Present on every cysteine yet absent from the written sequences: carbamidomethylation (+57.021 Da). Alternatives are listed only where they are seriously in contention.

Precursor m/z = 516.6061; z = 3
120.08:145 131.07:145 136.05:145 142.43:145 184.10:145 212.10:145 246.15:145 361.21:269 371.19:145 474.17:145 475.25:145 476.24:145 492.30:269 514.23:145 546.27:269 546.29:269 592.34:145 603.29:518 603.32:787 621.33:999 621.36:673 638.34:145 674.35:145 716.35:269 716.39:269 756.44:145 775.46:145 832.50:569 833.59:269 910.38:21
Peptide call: HLQLEPNLGAWNR
ID confidence: 99%
Mods: none; Mass error: -2.6 ppm; Bonds covered: 6 of 12; Neutral mass: 1546.796 Da
Fragment matches: {"internal PN": 212.10, "b3-H2O+": 361.21, "internal QLE": 371.19, "y3+": 475.25, "b4+": 492.30, "y4+": 546.27, "y5+": 603.29, "b5-H2O+": 603.32, "b5+": 621.33, "y6+": 716.39}

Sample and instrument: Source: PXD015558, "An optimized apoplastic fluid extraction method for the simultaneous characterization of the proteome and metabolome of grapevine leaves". Biological source: Vitis vinifera. The study optimises a vacuum-infiltration-centrifugation method to extract apoplastic fluid from grapevine leaves for simultaneous proteome and metabolome profiling. Two cultivars, Trincadeira and Regent, were sampled from clonal plants. Proteins were fractionated by 1D gel and digested in-gel. Digestion: trypsin. Measurements were performed with TripleTOF 6600 as the instrument.